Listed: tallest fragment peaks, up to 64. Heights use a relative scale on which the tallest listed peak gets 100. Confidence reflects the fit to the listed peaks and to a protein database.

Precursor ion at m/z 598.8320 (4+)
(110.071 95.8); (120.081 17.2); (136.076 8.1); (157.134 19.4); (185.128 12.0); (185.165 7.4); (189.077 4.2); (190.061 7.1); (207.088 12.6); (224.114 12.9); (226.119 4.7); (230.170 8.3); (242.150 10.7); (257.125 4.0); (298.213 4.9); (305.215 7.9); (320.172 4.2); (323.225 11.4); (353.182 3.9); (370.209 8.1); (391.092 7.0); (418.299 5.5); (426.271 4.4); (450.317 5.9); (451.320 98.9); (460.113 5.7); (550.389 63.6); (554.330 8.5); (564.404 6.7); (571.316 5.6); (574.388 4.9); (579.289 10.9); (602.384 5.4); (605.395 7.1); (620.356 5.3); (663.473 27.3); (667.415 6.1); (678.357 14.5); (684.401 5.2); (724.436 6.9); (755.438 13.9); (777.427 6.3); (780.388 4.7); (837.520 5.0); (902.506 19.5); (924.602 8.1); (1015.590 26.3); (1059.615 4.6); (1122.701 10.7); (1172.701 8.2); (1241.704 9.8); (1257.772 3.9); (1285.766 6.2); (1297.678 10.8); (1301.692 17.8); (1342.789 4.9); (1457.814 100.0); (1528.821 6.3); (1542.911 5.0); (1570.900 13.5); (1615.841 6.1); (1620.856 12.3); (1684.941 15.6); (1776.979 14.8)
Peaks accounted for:
- a2, 157.134
- b2, 185.128
- b3, 298.213
- whole tag, 305.215
- internal LQQ, 370.209
- internal C[+57.0215]DD, 391.092
- b4, 426.271
- y1, 451.320
- y2, 550.389
- b5, 554.330
- y3, 663.473
- b6, 667.415
- b7, 724.436
- b8, 837.520
Call: AILQQLGLNSTC[+57.0215]DDSILVK[+304.2071]
Estimated probability: 99%
Elemental formula: C97[13C]7H179N25[15N]2O34S
Calculated mass: 2391.3004 Da
Share of listed intensity explained: 31%
Bonds covered: 10 of 18
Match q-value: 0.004
Species: Rattus norvegicus
Precursor neutral mass: 2391.299 Da
Order not fixed by the main ion series: A1-I2, N9-I16

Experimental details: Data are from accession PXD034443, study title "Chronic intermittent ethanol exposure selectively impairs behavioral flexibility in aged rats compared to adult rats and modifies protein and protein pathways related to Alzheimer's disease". The sample was obtained from Rattus norvegicus. Sample conditions: material: hippocampus; time: young adult (8 weeks old at start); tmt mix: ethanol gavage and water gavage rats; fraction: 3. The protease here was trypsin. Source instrument: Q Exactive HF.